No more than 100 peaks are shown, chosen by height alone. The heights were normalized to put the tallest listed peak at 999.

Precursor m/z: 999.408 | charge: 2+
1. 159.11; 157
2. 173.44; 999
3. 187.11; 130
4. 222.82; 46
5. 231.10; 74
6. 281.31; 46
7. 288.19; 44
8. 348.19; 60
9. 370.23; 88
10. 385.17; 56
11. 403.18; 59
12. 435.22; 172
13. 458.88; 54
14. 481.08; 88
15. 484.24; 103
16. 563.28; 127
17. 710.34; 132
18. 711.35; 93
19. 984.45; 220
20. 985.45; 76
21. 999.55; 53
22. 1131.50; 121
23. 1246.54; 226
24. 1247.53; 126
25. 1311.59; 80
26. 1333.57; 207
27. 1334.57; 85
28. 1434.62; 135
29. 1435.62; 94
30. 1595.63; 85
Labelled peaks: y3 at 348.19, y4 at 435.22, y5 at 563.28, y6 at 710.34, y8 at 984.45, y9 at 1131.50, y10 at 1246.54, y11 at 1333.57, y12 at 1434.62, y13 at 1595.63, b2 at 187.11, b4 at 403.18, b4-18 at 385.17, a2 at 159.11, y6 M+1 at 711.35, y8 M+1 at 985.45, y10 M+1 at 1247.53, y11 M+1 at 1334.57, y12 M+1 at 1435.62
Rank 1: SVTDC(+58.01)TSN(+0.98)FC(+58.01)LFQSNSK
P(correct): 99%
Modified residues: carboxymethylation on C5, deamidation on N8 and carboxymethylation on C10
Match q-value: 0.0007

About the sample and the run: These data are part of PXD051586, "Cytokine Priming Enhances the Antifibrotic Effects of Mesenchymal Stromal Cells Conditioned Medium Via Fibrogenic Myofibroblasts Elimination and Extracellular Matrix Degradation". Material from Homo sapiens was analysed. Sample conditions: strain: adipose-derived mesenchymal stromal cells; material: conditioned medium; treatment: none (resting); extract: proteins retained on 3 kDa filter. Cleaved with trypsin. Acquisition instrument: Orbitrap Fusion.